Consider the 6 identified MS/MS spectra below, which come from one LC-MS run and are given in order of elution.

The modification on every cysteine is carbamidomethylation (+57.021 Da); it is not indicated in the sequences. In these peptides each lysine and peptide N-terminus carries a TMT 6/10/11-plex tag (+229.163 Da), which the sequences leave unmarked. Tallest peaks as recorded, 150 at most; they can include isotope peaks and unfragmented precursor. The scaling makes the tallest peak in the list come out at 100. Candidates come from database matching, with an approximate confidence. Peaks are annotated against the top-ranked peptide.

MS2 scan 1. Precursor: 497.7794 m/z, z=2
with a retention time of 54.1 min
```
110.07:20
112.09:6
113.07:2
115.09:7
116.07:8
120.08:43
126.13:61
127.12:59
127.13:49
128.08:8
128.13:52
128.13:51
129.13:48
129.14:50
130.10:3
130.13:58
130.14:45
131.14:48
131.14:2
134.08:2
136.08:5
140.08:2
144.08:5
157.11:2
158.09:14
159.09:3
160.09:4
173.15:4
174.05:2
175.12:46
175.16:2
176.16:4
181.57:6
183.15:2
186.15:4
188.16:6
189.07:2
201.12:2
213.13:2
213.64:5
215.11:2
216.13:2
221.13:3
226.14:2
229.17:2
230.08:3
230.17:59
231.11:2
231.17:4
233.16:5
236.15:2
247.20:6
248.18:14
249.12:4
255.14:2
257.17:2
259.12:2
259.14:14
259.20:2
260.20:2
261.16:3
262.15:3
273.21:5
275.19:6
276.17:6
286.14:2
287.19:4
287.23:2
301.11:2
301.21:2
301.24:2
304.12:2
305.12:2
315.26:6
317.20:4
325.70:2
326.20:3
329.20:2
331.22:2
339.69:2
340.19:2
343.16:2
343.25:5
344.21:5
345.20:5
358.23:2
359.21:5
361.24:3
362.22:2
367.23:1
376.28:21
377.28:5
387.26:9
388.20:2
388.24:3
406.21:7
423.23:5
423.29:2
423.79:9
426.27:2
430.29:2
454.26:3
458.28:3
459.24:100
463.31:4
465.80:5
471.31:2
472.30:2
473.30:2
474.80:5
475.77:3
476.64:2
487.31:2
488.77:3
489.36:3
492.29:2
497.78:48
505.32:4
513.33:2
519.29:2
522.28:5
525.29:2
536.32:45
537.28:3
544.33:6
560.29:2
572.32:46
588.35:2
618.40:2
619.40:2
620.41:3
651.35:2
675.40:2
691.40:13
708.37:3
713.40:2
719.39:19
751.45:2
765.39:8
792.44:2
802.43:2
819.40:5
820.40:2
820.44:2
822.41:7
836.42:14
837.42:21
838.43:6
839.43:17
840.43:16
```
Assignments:
112.09 Imm-R-NH3
120.08 Imm-F
126.13 reporter ion
127.12 reporter ion
127.13 reporter ion
128.13 reporter ion
128.13 reporter ion
129.13 reporter ion
129.14 reporter ion
130.13 reporter ion
130.14 reporter ion
131.14 reporter ion
131.14 reporter ion
157.11 y1-H2O
158.09 y1-NH3
175.12 y1
221.13 FT-CO internal
230.17 tag ion
231.11 FT-H2O internal
231.17 tag ion M+1
233.16 LF-CO internal
249.12 FT internal
259.14 y2-NH3
259.20 a1
261.16 LF internal
276.17 y2
286.14 GDL internal
287.19 b1
344.21 b2
406.21 y3-NH3
423.23 y3
459.24 b3
488.77 prec-H2O^2
497.78 prec^2
519.29 y4-NH3
536.32 y4
544.33 a4
572.32 b4
651.35 y5
691.40 a5
708.37 y6
719.39 b5
792.44 a6
802.43 b6-H2O
820.44 b6
Top hit: GGDLFTR (99%)
Monoisotopic mass: 993.5446 Da
Explained intensity: 71%
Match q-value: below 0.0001
Measured neutral mass: 993.544 Da

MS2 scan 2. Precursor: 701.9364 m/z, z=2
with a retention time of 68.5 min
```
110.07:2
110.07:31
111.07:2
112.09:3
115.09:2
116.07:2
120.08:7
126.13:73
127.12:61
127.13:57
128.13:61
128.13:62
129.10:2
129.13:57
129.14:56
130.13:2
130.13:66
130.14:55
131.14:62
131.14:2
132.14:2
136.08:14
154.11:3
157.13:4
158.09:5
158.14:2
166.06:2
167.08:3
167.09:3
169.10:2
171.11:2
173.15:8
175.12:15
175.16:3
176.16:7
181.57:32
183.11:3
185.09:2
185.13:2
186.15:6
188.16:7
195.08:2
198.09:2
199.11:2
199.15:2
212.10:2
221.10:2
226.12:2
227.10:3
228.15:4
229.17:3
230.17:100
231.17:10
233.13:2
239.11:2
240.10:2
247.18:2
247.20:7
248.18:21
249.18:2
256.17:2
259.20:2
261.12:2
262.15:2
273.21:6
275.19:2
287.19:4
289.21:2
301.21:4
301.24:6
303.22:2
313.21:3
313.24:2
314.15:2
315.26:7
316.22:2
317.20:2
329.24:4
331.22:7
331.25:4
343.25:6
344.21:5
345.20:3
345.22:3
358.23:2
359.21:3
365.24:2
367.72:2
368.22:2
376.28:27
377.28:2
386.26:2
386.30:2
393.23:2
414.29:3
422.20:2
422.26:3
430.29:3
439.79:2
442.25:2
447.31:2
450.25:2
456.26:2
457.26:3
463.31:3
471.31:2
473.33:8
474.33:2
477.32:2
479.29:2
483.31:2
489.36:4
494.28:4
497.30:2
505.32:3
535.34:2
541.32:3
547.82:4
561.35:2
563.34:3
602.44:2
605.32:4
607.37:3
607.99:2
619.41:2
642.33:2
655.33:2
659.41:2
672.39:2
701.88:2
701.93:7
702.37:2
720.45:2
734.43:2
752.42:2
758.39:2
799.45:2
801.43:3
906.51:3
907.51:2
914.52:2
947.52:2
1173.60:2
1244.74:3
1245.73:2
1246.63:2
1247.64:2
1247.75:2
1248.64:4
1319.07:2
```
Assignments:
126.13 reporter ion
127.12 reporter ion
127.13 reporter ion
128.13 reporter ion
128.13 reporter ion
129.13 reporter ion
129.14 reporter ion
130.13 reporter ion
130.13 reporter ion
130.14 reporter ion
131.14 reporter ion
131.14 reporter ion
132.14 reporter ion M+1
230.17 tag ion
231.17 tag ion M+1
301.24 a1
329.24 b1
376.28 y1
377.28 y1 M+1
430.29 b2
489.36 y2
602.44 y3
672.39 b4
701.93 prec^2
801.43 b5
914.52 b6
Top hit: VTNQELLK (90%)
Monoisotopic mass: 1401.8597 Da
Explained intensity: 64%
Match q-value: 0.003
Source protein: Transmembrane protein 214 (Tmem214, Q8BM55)
Residues: 445-452
Organism: Mus musculus
Measured neutral mass: 1401.858 Da

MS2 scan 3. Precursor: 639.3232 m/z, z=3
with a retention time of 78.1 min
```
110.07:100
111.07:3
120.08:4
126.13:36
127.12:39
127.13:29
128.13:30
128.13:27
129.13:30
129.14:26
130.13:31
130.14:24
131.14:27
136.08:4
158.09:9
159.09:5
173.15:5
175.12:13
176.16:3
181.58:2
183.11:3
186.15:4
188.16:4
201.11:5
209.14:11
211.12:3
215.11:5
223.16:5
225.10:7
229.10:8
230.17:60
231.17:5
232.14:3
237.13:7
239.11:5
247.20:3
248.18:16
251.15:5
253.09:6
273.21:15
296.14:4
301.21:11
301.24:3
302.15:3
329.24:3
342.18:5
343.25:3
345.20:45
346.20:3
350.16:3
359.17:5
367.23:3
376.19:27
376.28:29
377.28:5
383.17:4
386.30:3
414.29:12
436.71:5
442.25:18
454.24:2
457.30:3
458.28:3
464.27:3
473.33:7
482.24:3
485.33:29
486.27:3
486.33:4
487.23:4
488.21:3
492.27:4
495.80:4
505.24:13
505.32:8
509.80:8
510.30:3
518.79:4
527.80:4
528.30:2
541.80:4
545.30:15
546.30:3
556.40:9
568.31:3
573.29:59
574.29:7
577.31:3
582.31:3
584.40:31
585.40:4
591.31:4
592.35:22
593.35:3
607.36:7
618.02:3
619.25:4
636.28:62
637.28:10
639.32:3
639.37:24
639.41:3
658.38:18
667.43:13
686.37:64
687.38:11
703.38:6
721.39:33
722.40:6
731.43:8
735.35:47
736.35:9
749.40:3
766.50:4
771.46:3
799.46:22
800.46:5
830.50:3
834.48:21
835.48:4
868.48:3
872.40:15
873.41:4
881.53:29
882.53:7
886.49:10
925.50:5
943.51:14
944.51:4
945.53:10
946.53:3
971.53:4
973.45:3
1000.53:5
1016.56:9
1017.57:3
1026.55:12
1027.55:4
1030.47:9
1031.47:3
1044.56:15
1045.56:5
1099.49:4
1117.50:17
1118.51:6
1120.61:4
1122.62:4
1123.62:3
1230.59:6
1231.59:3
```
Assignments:
110.07 Imm-H
111.07 Imm-H M+1
126.13 reporter ion
127.12 reporter ion
127.13 reporter ion
128.13 reporter ion
128.13 reporter ion
129.13 reporter ion
129.14 reporter ion
130.13 reporter ion
130.14 reporter ion
131.14 reporter ion
158.09 y1-NH3
175.12 y1
201.11 PM-CO internal
209.14 HV-CO internal
211.12 TH-CO internal
215.11 y2-NH3
229.10 PM internal
230.17 tag ion
231.17 tag ion M+1
232.14 y2
237.13 HV internal
239.11 TH internal
296.14 GTH internal
302.15 y3-NH3
342.18 PML internal
345.20 b1
346.20 b1 M+1
359.17 y4-NH3
376.19 y4
383.17 SGTH internal
436.71 y8^2
442.25 b2
487.23 y9^2
488.21 y5-NH3
505.24 y5
545.30 a3
546.30 a3 M+1
573.29 b3
574.29 b3 M+1
582.31 b9-H2O^2
591.31 b9^2
619.25 y6-NH3
636.28 y6
637.28 y6 M+1
639.32 prec^3
658.38 a4
686.37 b4
687.38 b4 M+1
735.35 y7
736.35 y7 M+1
771.46 a5
799.46 b5
800.46 b5 M+1
868.48 b6-H2O
872.40 y8
873.41 y8 M+1
886.49 b6
925.50 b7-H2O
943.51 b7
944.51 b7 M+1
973.45 y9
1016.56 a8
1017.57 a8 M+1
1026.55 b8-H2O
1027.55 b8-H2O M+1
1030.47 y10
1031.47 y10 M+1
1044.56 b8
1045.56 b8 M+1
1099.49 y11-H2O
1117.50 y11
1118.51 y11 M+1
1230.59 y12
1231.59 y12 M+1
Top hit: DPMLLSGTHVMEGSGR (99%)
Monoisotopic mass: 1914.9495 Da
Explained intensity: 68%
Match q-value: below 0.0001
Measured neutral mass: 1914.948 Da

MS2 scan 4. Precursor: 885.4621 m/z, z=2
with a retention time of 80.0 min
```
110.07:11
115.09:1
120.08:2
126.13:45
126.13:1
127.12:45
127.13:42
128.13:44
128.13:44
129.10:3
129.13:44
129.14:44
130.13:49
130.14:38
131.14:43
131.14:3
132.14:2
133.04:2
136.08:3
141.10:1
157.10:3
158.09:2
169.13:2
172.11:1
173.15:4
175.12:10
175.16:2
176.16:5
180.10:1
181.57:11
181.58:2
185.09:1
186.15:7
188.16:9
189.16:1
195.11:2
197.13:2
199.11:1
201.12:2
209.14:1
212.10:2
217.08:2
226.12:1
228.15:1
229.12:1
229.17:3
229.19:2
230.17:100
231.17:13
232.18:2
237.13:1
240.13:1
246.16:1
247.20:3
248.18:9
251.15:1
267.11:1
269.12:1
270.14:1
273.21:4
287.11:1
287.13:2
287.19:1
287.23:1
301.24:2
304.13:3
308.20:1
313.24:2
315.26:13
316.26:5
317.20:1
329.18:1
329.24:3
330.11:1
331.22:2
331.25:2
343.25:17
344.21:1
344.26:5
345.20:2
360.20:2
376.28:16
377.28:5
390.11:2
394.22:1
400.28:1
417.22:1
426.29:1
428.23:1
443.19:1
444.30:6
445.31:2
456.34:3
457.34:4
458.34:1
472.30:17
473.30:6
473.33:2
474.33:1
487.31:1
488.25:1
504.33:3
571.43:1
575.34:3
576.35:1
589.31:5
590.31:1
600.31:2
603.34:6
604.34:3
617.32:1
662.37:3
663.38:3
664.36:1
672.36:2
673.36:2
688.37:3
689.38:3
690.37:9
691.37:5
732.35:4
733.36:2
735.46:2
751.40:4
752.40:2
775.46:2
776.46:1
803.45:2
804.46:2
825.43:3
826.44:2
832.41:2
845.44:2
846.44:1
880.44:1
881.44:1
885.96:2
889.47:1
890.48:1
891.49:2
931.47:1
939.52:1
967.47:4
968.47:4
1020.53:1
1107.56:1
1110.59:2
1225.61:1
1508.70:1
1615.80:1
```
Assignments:
126.13 reporter ion
126.13 reporter ion
127.12 reporter ion
127.13 reporter ion
128.13 reporter ion
128.13 reporter ion
129.13 reporter ion
129.14 reporter ion
130.13 reporter ion
130.14 reporter ion
131.14 reporter ion
131.14 reporter ion
132.14 reporter ion M+1
133.04 Imm-C(cam)
230.17 tag ion
231.17 tag ion M+1
232.18 tag ion M+2
315.26 a1
316.26 a1 M+1
343.25 b1
344.26 b1 M+1
376.28 y1
377.28 y1 M+1
444.30 a2
445.31 a2 M+1
472.30 b2
473.30 b2 M+1
487.31 y2-NH3
504.33 y2
575.34 a3
576.35 a3 M+1
603.34 b3
604.34 b3 M+1
662.37 a4
664.36 y3
672.36 b4-H2O
673.36 b4-H2O M+1
690.37 b4
691.37 b4 M+1
751.40 y4
752.40 y4 M+1
775.46 a5
776.46 a5 M+1
803.45 b5
804.46 b5 M+1
880.44 y5
881.44 y5 M+1
890.48 b6
967.47 y6
968.47 y6 M+1
Top hit: LEMSISESCQK (99%)
Monoisotopic mass: 1768.9105 Da
Explained intensity: 76%
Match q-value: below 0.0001
Source protein: Transmembrane protein 132B (Tmem132b, F7BAB2)
Residues: 764-774
Organism: Mus musculus
Measured neutral mass: 1768.910 Da

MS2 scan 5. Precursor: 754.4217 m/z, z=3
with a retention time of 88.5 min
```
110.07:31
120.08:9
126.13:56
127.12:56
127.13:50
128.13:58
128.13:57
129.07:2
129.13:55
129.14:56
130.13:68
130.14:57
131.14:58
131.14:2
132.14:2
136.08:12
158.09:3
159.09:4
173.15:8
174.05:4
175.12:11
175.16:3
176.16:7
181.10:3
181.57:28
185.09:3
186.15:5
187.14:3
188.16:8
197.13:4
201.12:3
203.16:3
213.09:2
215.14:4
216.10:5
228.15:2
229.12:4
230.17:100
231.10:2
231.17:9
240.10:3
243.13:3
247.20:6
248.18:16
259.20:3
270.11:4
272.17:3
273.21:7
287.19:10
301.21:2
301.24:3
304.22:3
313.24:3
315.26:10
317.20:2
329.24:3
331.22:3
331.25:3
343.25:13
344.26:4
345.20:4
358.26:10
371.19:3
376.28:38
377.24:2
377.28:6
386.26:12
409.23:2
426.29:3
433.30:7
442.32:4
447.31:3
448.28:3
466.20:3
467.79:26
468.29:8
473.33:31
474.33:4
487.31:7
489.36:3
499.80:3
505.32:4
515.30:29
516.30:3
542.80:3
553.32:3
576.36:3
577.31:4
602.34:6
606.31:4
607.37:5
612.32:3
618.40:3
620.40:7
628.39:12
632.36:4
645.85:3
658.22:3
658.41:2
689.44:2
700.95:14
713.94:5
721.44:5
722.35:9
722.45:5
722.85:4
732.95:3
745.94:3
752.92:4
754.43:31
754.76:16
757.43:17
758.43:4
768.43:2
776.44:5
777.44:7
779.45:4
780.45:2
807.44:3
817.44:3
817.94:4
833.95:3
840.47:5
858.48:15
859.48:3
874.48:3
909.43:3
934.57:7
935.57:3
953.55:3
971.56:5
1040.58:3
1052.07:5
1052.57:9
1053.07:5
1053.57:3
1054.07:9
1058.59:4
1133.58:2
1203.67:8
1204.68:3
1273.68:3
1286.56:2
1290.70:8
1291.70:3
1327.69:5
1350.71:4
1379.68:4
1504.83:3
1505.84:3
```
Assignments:
120.08 Imm-F
126.13 reporter ion
127.12 reporter ion
127.13 reporter ion
128.13 reporter ion
128.13 reporter ion
129.13 reporter ion
129.14 reporter ion
130.13 reporter ion
130.14 reporter ion
131.14 reporter ion
131.14 reporter ion
132.14 reporter ion M+1
230.17 tag ion
231.17 tag ion M+1
259.20 a1
270.11 PGD internal
287.19 b1
358.26 a2
376.28 y1
377.28 y1 M+1
386.26 b2
467.79 y6^2
468.29 y6^2 M+1
473.33 y2
474.33 y2 M+1
487.31 a3
515.30 b3
516.30 b3 M+1
602.34 y9^2
620.40 y3
628.39 b4
645.85 y10^2
721.44 y4
754.43 prec^3
754.76 prec^3 M+1
757.43 b5
758.43 b5 M+1
817.44 y13^2
817.94 y13^2 M+1
840.47 b6-H2O
858.48 b6
859.48 b6 M+1
934.57 y6
935.57 y6 M+1
953.55 b7-H2O
971.56 b7
1040.58 b8-H2O
1058.59 b8
1203.67 y9
1204.68 y9 M+1
1273.68 y10-NH3
1290.70 y10
1291.70 y10 M+1
1327.69 b11
1504.83 y12
1505.84 y12 M+1
Top hit: GVEIETISPGDGRTFPK (99%)
Monoisotopic mass: 2260.2469 Da
Explained intensity: 70%
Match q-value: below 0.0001
Source protein: Peptidyl-prolyl cis-trans isomerase FKBP1B (Fkbp1b, Q9Z2I2)
Residues: 2-18
Organism: Mus musculus
Measured neutral mass: 2260.243 Da

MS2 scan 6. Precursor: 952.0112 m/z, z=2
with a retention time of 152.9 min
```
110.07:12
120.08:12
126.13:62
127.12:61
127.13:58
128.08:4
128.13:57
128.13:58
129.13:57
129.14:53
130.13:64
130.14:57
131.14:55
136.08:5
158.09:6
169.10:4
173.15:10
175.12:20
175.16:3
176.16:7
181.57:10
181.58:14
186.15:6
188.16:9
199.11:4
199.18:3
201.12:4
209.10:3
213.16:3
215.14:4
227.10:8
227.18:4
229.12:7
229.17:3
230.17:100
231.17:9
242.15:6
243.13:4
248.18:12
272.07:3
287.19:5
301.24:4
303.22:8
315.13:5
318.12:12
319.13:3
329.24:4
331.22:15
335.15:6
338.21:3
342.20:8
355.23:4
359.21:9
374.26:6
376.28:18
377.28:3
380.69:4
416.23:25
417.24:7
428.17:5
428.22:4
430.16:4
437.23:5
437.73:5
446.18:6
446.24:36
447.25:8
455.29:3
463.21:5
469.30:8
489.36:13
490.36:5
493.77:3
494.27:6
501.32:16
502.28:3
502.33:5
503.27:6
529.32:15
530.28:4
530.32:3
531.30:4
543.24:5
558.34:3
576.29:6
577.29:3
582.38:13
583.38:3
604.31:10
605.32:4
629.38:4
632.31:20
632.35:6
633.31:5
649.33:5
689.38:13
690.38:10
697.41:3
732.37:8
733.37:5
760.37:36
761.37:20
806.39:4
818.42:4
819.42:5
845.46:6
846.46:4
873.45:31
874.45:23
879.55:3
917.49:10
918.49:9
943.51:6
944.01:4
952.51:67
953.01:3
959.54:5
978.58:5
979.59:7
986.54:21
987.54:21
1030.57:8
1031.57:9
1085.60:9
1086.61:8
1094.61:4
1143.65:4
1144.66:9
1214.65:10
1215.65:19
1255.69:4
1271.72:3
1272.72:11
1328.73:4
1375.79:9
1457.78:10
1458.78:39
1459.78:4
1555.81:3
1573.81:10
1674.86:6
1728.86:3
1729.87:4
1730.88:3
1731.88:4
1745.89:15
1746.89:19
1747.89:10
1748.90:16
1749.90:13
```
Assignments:
126.13 reporter ion
127.12 reporter ion
127.13 reporter ion
128.13 reporter ion
128.13 reporter ion
129.13 reporter ion
129.14 reporter ion
130.13 reporter ion
130.14 reporter ion
131.14 reporter ion
158.09 y1-NH3
175.12 y1
230.17 tag ion
231.17 tag ion M+1
303.22 a1
315.13 GEQ internal
318.12 y2-NH3
319.13 y2-NH3 M+1
331.22 b1
335.15 y2
342.20 IVE internal
355.23 QLI internal
428.22 GEQL internal
430.16 DGEQ internal
446.18 y3-NH3
446.24 b2
447.25 b2 M+1
455.29 LIVE internal
463.21 y3
503.27 b3
576.29 y4
577.29 y4 M+1
604.31 a4
605.32 a4 M+1
632.31 b4
633.31 b4 M+1
689.38 y5
690.38 y5 M+1
732.37 a5
733.37 a5 M+1
760.37 b5
761.37 b5 M+1
818.42 y6
845.46 a6
846.46 a6 M+1
873.45 b6
874.45 b6 M+1
917.49 y7
918.49 y7 M+1
986.54 b7
987.54 b7 M+1
1030.57 y8
1031.57 y8 M+1
1085.60 b8
1086.61 b8 M+1
1143.65 y9
1214.65 b9
1271.72 y10
1457.78 y12
Top hit: TDGEQLIVEILQCR (99%)
Monoisotopic mass: 1902.0084 Da
Explained intensity: 62%
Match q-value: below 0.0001
Source protein: Protein piccolo (Pclo, Q9QYX7)
Residues: 4947-4960
Organism: Mus musculus
Measured neutral mass: 1902.008 Da

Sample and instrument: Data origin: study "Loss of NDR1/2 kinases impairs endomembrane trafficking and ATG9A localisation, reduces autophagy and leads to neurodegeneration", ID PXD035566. Derived from Mus musculus. Recorded for this sample: strain: C57BL/6J background; material: hippocampus; time: postnatal day 20; extract: total proteome (phospho-enrichment flow-through), high-pH reversed-phase fraction; tmt mix: 5 control and 5 Ndr1/2 double knockout hippocampi; fraction: high-pH fraction 4. Protein digestion was performed with trypsin. The peptide ions were fragmented by HCD; the mass spectrometer was Orbitrap Eclipse.